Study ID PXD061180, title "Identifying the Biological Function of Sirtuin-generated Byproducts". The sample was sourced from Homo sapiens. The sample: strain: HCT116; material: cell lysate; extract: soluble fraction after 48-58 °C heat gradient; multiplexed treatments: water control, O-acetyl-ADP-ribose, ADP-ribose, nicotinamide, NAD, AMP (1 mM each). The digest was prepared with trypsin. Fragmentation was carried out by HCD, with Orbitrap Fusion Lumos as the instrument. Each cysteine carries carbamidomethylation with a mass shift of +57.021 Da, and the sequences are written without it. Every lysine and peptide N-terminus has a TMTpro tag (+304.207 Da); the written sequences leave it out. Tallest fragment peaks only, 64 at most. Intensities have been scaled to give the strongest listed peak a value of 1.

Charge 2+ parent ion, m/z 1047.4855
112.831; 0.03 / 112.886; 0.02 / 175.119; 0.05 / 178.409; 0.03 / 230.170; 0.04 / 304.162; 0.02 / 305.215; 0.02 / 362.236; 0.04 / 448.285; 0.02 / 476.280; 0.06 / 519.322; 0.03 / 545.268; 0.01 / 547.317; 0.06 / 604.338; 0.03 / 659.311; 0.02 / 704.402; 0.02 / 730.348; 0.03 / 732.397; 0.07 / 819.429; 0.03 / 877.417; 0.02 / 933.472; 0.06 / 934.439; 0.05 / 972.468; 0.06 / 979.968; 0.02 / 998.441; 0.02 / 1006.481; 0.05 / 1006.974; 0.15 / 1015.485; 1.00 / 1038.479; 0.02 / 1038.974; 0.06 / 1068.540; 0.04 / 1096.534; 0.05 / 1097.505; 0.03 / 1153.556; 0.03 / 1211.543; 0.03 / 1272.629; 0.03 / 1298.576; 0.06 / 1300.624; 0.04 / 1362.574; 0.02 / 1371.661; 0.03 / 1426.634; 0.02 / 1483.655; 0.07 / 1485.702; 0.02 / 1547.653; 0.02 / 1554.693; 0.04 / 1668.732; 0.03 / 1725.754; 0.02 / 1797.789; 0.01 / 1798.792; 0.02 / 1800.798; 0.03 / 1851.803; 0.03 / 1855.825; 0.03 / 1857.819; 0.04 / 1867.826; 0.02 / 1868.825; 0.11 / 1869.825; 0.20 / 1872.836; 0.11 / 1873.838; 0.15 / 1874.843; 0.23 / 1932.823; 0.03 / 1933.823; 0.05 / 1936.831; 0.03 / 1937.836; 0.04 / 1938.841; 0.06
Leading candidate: GNAGQSNYGFANSAM(+15.99)ER, 99%
Modified residues: oxidation on M15 | Monoisotopic mass: 2092.9557 Da | Precursor mass error: +0.4 ppm | Share of listed intensity explained: 59% | Backbone bonds with an ion: 14 of 16 | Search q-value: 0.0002 | Species: Homo sapiens | Residues the ladder does not order: S13-M15
Peak identities: 175.12 is y1, 304.16 is y2, 305.22 is whole tag, 362.24 is b1, 448.29 is a2, 476.28 is b2, 519.32 is a3, 545.27 is y5-64, 547.32 is b3, 604.34 is b4, 659.31 is y6-64, 704.40 is a5, 730.35 is y7-64, 732.40 is b5, 819.43 is b6, 877.42 is y8-64, 933.47 is b7, 934.44 is y9-64, 998.44 is y9, 1015.49 is precursor-64^2+, 1038.48 is precursor-18^2+, 1038.97 is precursor-17^2+, 1068.54 is a8, 1096.53 is b8, 1097.51 is y10-64, 1153.56 is b9, 1211.54 is y11-64, 1272.63 is a10, 1298.58 is y12-64, 1300.62 is b10, 1362.57 is y12, 1371.66 is b11, 1426.63 is y13-64, 1483.66 is y14-64, 1485.70 is b12, 1547.65 is y14, 1554.69 is y15-64, 1668.73 is y16-64